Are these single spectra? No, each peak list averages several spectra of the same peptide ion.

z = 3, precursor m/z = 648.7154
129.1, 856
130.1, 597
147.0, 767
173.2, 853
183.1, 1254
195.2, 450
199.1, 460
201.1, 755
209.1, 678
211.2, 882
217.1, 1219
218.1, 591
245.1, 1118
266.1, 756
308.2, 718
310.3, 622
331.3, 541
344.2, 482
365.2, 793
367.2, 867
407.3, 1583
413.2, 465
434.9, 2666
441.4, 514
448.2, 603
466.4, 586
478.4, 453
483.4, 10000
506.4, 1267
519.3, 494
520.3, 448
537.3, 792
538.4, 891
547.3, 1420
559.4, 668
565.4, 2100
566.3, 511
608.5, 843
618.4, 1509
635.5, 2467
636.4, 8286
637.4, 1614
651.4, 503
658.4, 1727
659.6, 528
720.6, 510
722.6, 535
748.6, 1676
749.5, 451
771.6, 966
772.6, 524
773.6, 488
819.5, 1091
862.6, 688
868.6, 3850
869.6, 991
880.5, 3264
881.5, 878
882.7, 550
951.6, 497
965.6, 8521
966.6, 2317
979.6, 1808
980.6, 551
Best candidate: AHGVTVAPFVPPIVVEIAK
Certainty: 0.99
Formula: C93H150N22O23; Monoisotopic mass: 1943.1244 Da; Bonds covered: 14 of 18; Residues the ladder does not order: A1-H2, V15-E16, I17-K19
Assigned peaks: 129.1 y(1)-H2O, 183.1 b(4)(2+), 209.1 b(2), 266.1 b(3), 331.3 y(3), 365.2 b(4), 367.2 b(8)(2+), 434.9 y(8)(2+), 448.2 b(5)-H2O, 466.4 b(5), 483.4 y(9)(2+), 537.3 a(6), 547.3 b(6)-H2O, 559.4 y(5), 565.4 b(6), 566.3 b(6) M+1, 618.4 b(7)-H2O, 636.4 b(7), 637.4 b(7) M+1, 658.4 y(6), 659.6 y(6) M+1, 771.6 y(7), 772.6 y(7) M+1, 868.6 y(8), 869.6 y(8) M+1, 880.5 b(9), 881.5 b(9) M+1, 965.6 y(9), 966.6 y(9) M+1, 979.6 b(10), 980.6 b(10) M+1

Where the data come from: The sample was obtained from Zea mays. The method of fragmentation was HCD. The fragment scans are low resolution (about ±0.5 m/z).